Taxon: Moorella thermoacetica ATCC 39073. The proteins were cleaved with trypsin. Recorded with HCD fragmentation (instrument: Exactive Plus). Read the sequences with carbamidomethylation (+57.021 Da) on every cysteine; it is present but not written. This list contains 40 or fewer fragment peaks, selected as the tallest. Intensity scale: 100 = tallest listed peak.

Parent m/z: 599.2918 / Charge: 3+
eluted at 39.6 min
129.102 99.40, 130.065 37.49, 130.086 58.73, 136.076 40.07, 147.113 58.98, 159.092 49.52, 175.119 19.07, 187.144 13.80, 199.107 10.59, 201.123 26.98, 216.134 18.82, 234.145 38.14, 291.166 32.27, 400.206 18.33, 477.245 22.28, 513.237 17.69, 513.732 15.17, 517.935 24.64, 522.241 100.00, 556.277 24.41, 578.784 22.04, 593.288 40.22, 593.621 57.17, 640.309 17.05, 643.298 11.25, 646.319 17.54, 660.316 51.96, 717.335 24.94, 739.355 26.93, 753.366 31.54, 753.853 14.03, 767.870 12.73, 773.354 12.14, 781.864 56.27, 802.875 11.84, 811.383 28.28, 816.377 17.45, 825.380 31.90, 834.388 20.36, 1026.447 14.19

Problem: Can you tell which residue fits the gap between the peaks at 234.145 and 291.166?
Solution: The residue matching the gap of 57.021 is glycine (G), residue mass 57.021.

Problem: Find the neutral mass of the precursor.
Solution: 1794.854 Da [(m/z − 1.00728) × 3].

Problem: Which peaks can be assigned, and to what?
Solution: 147.113 y1 +K | 234.145 y2 +S | 291.166 y3 +G | 477.245 y4 +W | 640.309 y5 +Y | 517.935 y12^3+ | 556.277 y13^3+ +D | 643.298 b5 | 400.206 b6^2+ +R | 522.241 b8^2+ +ED | 578.784 b9^2+ +I | 660.316 b10^2+ +Y | 781.864 b12^2+ +WG | 825.380 b13^2+ +S | 129.102 y1-H2O | 130.086 y1-NH3 | 216.134 y2-H2O | 1026.447 b8-NH3 | 513.237 b8-H2O^2+ | 513.732 b8-NH3^2+ | 773.354 b12-NH3^2+ | 816.377 b13-H2O^2+ | 593.288 precursor-H2O^3+ | 593.621 precursor-NH3^3+ | 136.076 Y immonium | 159.092 W immonium

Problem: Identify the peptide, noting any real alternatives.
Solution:
1. EDRLEREDIYWGSK | very high